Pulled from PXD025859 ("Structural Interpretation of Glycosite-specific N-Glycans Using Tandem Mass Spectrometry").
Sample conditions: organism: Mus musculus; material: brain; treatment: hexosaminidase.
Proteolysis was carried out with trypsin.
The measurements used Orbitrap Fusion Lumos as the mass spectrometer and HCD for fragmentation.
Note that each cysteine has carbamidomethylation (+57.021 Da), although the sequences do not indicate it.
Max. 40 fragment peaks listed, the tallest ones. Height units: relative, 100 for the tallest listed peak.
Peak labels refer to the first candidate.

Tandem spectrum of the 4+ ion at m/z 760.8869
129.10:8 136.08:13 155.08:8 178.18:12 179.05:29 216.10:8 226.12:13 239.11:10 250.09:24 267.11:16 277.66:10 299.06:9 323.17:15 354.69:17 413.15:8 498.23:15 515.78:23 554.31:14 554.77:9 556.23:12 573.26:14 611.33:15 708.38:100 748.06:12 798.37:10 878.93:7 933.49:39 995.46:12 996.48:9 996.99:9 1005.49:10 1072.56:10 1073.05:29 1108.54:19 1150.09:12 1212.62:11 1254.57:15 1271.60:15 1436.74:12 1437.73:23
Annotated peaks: 554.31 (y(5)) | 277.66 (y(5)(2+)) | 611.33 (y(6)) | 708.38 (y(7)) | 354.69 (y(7)(2+)) | 933.49 (y(9)) | 515.78 (y(10)(2+)) | 1073.05 (y(21)(2+)) | 748.06 (y(22)(3+)) | 1150.09 (y(23)(2+)) | 573.26 (b(5)) | 798.37 (b(8)) | 1005.49 (b(20)(2+)) | 556.23 (b(5)-NH3) | 155.08 (int. GP) | 216.10 (int. SQ) | 226.12 (int. QP) | 323.17 (int. PPQ)
Best match: QTSQQPAGPPAQQRPPPQ[+0.9840]GGPPQPGPGPQR as its M+1 isotope, 90%
Modifications: deamidation on Q18 | Molecular formula: C130H203N43O42 | Explained intensity: 55% | Bond coverage: 9 of 29 | Order taken from the database: Q1-Q5, P6-A7, P10-G20, P22-Q23, P26-R30